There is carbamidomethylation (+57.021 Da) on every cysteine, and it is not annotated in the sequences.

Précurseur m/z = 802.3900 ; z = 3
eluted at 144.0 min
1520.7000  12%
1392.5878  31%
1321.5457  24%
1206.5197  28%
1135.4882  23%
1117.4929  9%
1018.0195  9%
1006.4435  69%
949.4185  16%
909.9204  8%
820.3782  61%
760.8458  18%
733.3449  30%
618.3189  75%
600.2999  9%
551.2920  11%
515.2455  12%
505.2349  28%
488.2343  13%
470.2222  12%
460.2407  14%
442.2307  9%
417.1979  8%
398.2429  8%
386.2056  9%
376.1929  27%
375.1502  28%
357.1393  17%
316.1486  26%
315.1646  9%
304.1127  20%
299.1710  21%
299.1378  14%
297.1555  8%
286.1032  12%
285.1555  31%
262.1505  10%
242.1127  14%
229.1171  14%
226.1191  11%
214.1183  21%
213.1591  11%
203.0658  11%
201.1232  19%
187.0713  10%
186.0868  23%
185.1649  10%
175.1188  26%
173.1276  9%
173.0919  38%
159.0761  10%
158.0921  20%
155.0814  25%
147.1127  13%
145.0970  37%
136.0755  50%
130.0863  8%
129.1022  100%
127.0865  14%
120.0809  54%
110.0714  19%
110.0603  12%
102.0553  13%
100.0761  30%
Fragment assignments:
175.12	y1
262.15	y2
376.19	y3
505.23	y4
618.32	y5
733.34	y6
820.38	y7
949.42	y8
1006.44	y9
1135.49	y10
1206.52	y11
1321.55	y12
1392.59	y13
760.85	y14++
909.92	y17++
173.09	b2
375.15	b4
488.23	b5
158.09	y1-NH3
155.08	b2-H2O
242.11	b3-H2O
357.14	b4-H2O
470.22	b5-H2O
145.10	a2
460.24	a5
159.08	int. AD-CO
185.16	int. LV-CO
186.09	int. NA
187.07	int. AD
201.12	int. DL-CO
203.07	int. SD
213.16	int. LV
214.12	int. VN
229.12	int. DL
285.16	int. VNA
286.10	int. TSD-H2O
299.17	int. NAI
304.11	int. TSD
315.16	int. KAD
316.15	int. SDL
386.21	int. KADA
417.20	int. TSDL
442.23	int. DLVN
102.06	Imm-E
Best candidate: ATSDLVNAIKADAEGESDLENSR
Reliability: 99%
Molecular formula: C97H161N29O42
Error: +5.3 ppm
Cleavages seen: 18 of 22
Measured neutral mass: 2404.148 Da

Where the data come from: Organism: Homo sapiens. The experiment used HCD for fragmentation.